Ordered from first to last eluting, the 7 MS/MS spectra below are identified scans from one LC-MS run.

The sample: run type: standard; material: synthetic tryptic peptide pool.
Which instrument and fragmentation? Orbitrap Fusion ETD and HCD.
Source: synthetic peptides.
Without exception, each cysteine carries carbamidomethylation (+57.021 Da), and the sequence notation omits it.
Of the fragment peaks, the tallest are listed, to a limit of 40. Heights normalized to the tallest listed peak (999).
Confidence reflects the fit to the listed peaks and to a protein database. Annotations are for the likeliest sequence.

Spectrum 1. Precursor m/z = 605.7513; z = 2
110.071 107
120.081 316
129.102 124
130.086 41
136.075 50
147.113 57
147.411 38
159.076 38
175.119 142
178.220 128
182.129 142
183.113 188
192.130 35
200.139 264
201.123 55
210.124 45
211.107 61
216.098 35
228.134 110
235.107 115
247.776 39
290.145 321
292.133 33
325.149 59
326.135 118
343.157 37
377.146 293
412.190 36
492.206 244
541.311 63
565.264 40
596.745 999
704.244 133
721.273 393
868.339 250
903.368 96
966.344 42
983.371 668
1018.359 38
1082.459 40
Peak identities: 175.119 (y1), 290.145 (y2), 492.206 (y4), 721.273 (y6), 868.339 (y7), 983.371 (y8), 228.134 (b2), 343.157 (b3), 704.244 (y6-NH3), 966.344 (y8-NH3), 210.124 (b2-H2O), 211.107 (b2-NH3), 325.149 (b3-H2O), 326.135 (b3-NH3), 1018.359 (b9-H2O), 200.139 (a2), 596.745 (p-H2O 2+), 377.146 (internal DFN), 120.081 (Imm-F)
Best match: QVDFNDSDDR
How sure: very high, 99%

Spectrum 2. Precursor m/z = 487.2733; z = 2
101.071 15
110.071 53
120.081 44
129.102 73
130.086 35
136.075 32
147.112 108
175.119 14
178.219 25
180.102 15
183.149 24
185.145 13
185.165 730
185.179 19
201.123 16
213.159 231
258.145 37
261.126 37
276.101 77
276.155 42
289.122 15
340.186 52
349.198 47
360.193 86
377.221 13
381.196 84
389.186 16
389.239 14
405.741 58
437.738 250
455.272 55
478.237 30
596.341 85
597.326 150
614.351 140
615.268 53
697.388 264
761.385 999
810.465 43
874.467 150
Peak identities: 147.112 (y1), 276.155 (y2), 389.239 (y3), 614.351 (y5), 761.385 (y6), 381.196 (y6 2+), 874.467 (y7), 437.738 (y7 2+), 213.159 (b2), 360.193 (b3), 129.102 (y1-H2O), 130.086 (y1-NH3), 258.145 (y2-H2O), 596.341 (y5-H2O), 597.326 (y5-NH3), 697.388 (y6-CH4SO), 349.198 (y6-CH4SO 2+), 810.465 (y7-CH4SO), 405.741 (y7-CH4SO 2+), 185.165 (a2), 455.272 (p-CH4SO 2+), 261.126 (internal IM[+15.9949]), 276.101 (internal M[+15.9949]Q), 340.186 (internal PLE), 389.186 (internal IM[+15.9949]Q), 101.071 (Imm-Q)
Best match: VIM[+15.9949]QPLEK
How sure: very high, 99%

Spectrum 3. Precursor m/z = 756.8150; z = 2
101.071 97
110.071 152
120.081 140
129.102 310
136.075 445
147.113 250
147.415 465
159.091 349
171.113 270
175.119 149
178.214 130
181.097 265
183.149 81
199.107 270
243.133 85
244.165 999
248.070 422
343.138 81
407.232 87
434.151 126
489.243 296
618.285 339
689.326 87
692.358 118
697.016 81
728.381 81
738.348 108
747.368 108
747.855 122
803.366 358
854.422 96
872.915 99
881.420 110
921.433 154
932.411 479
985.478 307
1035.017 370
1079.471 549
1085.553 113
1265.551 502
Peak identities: 175.119 (y1), 489.243 (y4), 618.285 (y5), 689.326 (y6), 803.366 (y7), 932.411 (y8), 1079.471 (y9), 1265.551 (y10), 248.070 (b2), 434.151 (b3), 101.071 (Imm-Q), 120.081 (Imm-F), 159.091 (Imm-W)
Best match: SCWFENAEGQER
How sure: very high, 99%

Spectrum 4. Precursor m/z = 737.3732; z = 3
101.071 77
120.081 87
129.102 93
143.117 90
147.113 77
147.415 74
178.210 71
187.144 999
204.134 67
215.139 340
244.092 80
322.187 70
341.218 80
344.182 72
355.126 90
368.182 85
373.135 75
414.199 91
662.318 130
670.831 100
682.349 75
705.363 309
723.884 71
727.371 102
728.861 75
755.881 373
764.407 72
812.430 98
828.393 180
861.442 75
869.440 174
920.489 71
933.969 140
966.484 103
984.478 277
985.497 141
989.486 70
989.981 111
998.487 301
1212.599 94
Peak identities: 147.113 (y1), 828.393 (y7), 984.478 (y9), 1212.599 (y11), 670.831 (y12 2+), 727.371 (y13 2+), 373.135 (b3), 129.102 (y1-H2O), 920.489 (y9-CH4SO), 966.484 (y9-H2O), 662.318 (y12-NH3 2+), 355.126 (b3-H2O), 414.199 (internal ENLG), 101.071 (Imm-Q), 120.081 (Imm-F), 985.497 (y9 13C)
Best match: EENLGITIQDIGVGKDFM[+15.9949]SK
How sure: high, 90%

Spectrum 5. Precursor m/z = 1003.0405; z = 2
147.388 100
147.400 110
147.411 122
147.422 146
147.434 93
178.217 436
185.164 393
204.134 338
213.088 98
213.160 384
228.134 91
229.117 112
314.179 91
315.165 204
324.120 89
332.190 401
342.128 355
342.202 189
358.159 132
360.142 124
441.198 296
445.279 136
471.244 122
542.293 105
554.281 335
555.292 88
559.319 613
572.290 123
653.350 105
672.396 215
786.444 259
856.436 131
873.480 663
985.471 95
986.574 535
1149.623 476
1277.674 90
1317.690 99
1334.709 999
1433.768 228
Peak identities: 204.134 (y2), 332.190 (y3), 445.279 (y4), 559.319 (y5), 672.396 (y6), 786.444 (y7), 873.480 (y8), 986.574 (y9), 1149.623 (y10), 1277.674 (y11), 1334.709 (y12), 1433.768 (y13), 213.160 (b2), 342.202 (b3), 471.244 (b4), 572.290 (b5), 856.436 (b8), 314.179 (y3-H2O), 315.165 (y3-NH3), 542.293 (y5-NH3), 1317.690 (y12-NH3), 554.281 (b5-H2O), 653.350 (b6-H2O), 185.164 (a2), 228.134 (internal NI), 229.117 (internal VE), 342.128 (internal EET-H2O), 358.159 (internal VEE), 360.142 (internal EET), 555.292 (b5-H2O 13C)
Best match: IVEETVGQYLSNINLQGK
How sure: high, 90%

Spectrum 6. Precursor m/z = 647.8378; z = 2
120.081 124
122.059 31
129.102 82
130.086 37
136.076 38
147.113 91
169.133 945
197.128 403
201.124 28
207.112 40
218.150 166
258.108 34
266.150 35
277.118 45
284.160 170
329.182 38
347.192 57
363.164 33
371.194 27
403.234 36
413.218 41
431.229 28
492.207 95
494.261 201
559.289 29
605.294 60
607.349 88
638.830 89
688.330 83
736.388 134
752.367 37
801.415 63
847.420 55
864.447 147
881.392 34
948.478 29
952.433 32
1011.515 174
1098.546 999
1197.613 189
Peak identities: 147.113 (y1), 218.150 (y2), 347.192 (y3), 494.261 (y4), 607.349 (y5), 736.388 (y6), 864.447 (y7), 1011.515 (y8), 1098.546 (y9), 1197.613 (y10), 197.128 (b2), 284.160 (b3), 431.229 (b4), 559.289 (b5), 688.330 (b6), 801.415 (b7), 948.478 (b8), 129.102 (y1-H2O), 130.086 (y1-NH3), 201.124 (y2-NH3), 329.182 (y3-H2O), 847.420 (y7-NH3), 266.150 (b3-H2O), 413.218 (b4-H2O), 169.133 (a2), 403.234 (a4), 638.830 (p-H2O 2+), 258.108 (internal QE), 277.118 (internal FE), 363.164 (internal SFQ), 371.194 (internal QEI), 492.207 (internal SFQE), 120.081 (Imm-F)
Best match: PVSFQEIFEAK
How sure: very high, 99%

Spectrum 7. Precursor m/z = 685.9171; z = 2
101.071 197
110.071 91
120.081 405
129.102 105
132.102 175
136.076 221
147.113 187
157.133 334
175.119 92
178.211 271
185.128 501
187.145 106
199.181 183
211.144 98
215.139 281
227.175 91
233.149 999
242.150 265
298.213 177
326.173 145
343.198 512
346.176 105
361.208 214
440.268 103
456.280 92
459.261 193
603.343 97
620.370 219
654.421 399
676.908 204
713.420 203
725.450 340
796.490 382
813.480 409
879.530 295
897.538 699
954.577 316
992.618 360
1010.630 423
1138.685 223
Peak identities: 132.102 (y1), 233.149 (y2), 361.208 (y3), 185.128 (b2), 298.213 (b3), 654.421 (b6), 725.450 (b7), 796.490 (b8), 897.538 (b9), 1010.630 (b10), 1138.685 (b11), 620.370 (b12 2+), 215.139 (y2-H2O), 343.198 (y3-H2O), 456.280 (y4-H2O), 879.530 (b9-H2O), 440.268 (b9-H2O 2+), 992.618 (b10-H2O), 157.133 (a2), 676.908 (p-H2O 2+), 199.181 (internal LL-CO), 227.175 (internal LL), 242.150 (internal LQ), 101.071 (Imm-Q)
Best match: ALLEKVAATLQTL
How sure: very high, 99%